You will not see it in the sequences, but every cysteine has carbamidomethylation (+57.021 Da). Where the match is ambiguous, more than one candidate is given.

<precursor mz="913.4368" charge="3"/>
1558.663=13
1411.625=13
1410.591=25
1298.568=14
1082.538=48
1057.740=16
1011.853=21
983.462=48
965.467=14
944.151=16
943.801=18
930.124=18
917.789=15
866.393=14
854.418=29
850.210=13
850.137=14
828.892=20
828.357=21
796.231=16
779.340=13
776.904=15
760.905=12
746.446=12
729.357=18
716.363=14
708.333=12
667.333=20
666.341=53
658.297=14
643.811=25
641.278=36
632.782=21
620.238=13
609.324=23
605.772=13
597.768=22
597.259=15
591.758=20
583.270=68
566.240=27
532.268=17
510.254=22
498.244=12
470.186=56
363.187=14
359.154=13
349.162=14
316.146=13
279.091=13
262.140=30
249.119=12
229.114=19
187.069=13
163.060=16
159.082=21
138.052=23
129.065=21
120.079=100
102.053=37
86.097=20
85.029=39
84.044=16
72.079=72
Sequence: no reliable match

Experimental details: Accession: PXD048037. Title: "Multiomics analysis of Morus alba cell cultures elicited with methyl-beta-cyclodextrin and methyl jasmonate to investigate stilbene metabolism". Origin (species): Morus alba. Recorded for this sample: material: suspension culture cells; extract: total protein, phenol extraction, tryptic digest; treatment: control (unelicited); time: 24 h. Enzymatic digestion was performed using trypsin. Fragmentation: CID; instrument: 6550 iFunnel Q-TOF LC/MS.